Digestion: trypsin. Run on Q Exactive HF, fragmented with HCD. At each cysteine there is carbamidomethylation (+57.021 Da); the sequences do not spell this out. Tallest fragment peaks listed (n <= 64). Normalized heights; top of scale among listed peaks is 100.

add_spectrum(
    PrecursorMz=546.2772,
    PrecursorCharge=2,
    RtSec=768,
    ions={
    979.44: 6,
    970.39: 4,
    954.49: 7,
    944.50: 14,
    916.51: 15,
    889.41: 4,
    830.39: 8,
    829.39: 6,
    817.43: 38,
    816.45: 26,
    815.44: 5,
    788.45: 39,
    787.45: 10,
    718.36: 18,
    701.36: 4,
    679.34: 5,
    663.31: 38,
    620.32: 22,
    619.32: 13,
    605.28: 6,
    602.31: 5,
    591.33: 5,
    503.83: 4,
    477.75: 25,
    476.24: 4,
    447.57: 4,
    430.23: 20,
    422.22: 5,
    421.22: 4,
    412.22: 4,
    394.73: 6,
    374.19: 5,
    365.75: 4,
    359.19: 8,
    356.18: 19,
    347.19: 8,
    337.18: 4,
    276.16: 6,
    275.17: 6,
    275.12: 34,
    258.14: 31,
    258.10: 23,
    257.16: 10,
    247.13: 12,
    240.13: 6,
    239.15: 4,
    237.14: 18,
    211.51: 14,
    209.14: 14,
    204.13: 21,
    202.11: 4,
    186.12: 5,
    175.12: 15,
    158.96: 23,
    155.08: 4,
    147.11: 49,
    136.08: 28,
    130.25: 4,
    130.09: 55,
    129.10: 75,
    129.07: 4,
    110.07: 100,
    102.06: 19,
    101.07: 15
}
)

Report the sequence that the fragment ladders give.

For precursor m/z 546.2772 and charge 2+: neutral mass 1090.540 Da.

y ladder as read from the C-terminus, with water plus a proton (19.018) as the base:
y1 147.11: +128.09 = K
y2 276.16: +129.05 = E
y3 347.19: +71.03 = A
y4 476.24: +129.05 = E
y5 605.28: +129.04 = E
y6 718.36: +113.08 = L/I
y7 817.43: +99.07 = V
y8 954.49: +137.06 = H
MH+ exceeds the last y ion by 137.06, corresponding to H

Reading from the N-terminal end, the b series starts at a proton (1.007):
b2 275.12: +274.11 = possibly H + H
b3 374.19: +99.07 = V

The match is HHVLEEAEK (calculated mass 1090.541 Da). Telling L from I takes more than these masses.

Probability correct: 99%
Peak labels:
110.07 immonium H
129.10 y1-H2O
130.09 y1-NH3
147.11 y1
817.43 y7
275.12 b2
258.14 y2-H2O
477.75 y8++
356.18 b3-H2O
102.06 immonium E
718.36 y6
237.14 internal-HV
209.14 internal-HV-CO
247.13 a2
347.19 y3
954.49 y8
276.16 y2
605.28 y5
374.19 b3
476.24 y4